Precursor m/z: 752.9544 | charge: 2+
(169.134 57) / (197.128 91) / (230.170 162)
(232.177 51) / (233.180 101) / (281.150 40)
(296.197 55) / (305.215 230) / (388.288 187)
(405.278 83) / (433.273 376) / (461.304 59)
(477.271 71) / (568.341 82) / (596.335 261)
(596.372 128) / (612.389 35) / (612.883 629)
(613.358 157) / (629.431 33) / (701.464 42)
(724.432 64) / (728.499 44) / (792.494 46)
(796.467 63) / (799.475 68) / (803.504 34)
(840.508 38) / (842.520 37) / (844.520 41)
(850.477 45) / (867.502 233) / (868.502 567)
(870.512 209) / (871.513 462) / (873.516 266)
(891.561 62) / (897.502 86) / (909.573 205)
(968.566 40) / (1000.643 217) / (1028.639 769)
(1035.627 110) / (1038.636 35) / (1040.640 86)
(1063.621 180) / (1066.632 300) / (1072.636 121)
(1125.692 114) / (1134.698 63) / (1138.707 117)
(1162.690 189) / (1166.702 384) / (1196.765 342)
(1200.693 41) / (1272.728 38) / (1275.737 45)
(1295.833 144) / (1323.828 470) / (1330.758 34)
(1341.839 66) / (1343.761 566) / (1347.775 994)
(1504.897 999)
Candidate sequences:
1) [TMTpro]-QYK[TMTpro]PVVY 98%
Modified residues: a TMTpro tag on the N-terminus and a TMTpro tag on K3 | Formula: C60[13C]14H115N11[15N]4O17 | Theoretical neutral mass: 1503.8946 Da | Precursor mass error: -0.3 ppm | Explained intensity: 42% | Backbone bonds with an ion: 6 of 6 | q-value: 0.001 | Protein's organism: Rattus norvegicus | Precursor neutral mass: 1503.894 Da | Stretches of unproven order: none
Annotation:
(169.134 57) <unassigned> / (197.128 91) <unassigned> / (230.170 162) <unassigned>
(232.177 51) <unassigned> / (233.180 101) <unassigned> / (281.150 40) <y2>
(296.197 55) <PVV internal> / (305.215 230) <tag ion> / (388.288 187) <unassigned>
(405.278 83) <a1> / (433.273 376) <b1> / (461.304 59) <unassigned>
(477.271 71) <y4> / (568.341 82) <a2> / (596.335 261) <b2>
(596.372 128) <unassigned> / (612.389 35) <unassigned> / (612.883 629) <b5++>
(613.358 157) <unassigned> / (629.431 33) <K[TMTpro]PV internal> / (701.464 42) <unassigned>
(724.432 64) <unassigned> / (728.499 44) <K[TMTpro]PVV internal> / (792.494 46) <YK[TMTpro]PV internal>
(796.467 63) <unassigned> / (799.475 68) <unassigned> / (803.504 34) <unassigned>
(840.508 38) <unassigned> / (842.520 37) <unassigned> / (844.520 41) <unassigned>
(850.477 45) <unassigned> / (867.502 233) <unassigned> / (868.502 567) <unassigned>
(870.512 209) <unassigned> / (871.513 462) <unassigned> / (873.516 266) <unassigned>
(891.561 62) <unassigned> / (897.502 86) <unassigned> / (909.573 205) <y5>
(968.566 40) <unassigned> / (1000.643 217) <a3> / (1028.639 769) <b3>
(1035.627 110) <unassigned> / (1038.636 35) <unassigned> / (1040.640 86) <unassigned>
(1063.621 180) <unassigned> / (1066.632 300) <unassigned> / (1072.636 121) <y6>
(1125.692 114) <b4> / (1134.698 63) <unassigned> / (1138.707 117) <unassigned>
(1162.690 189) <unassigned> / (1166.702 384) <unassigned> / (1196.765 342) <unassigned>
(1200.693 41) <unassigned> / (1272.728 38) <unassigned> / (1275.737 45) <unassigned>
(1295.833 144) <a6> / (1323.828 470) <b6> / (1330.758 34) <unassigned>
(1341.839 66) <unassigned> / (1343.761 566) <unassigned> / (1347.775 994) <unassigned>
(1504.897 999) <prec>

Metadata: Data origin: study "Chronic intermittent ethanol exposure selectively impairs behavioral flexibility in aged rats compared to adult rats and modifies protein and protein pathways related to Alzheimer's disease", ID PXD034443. The sample was obtained from Rattus norvegicus. Experimental condition: material: hippocampus; time: aged (70 weeks old at start); tmt mix: ethanol gavage and water gavage rats; fraction: 12. Peptides were produced with trypsin as the protease. Spectra were acquired on Q Exactive HF.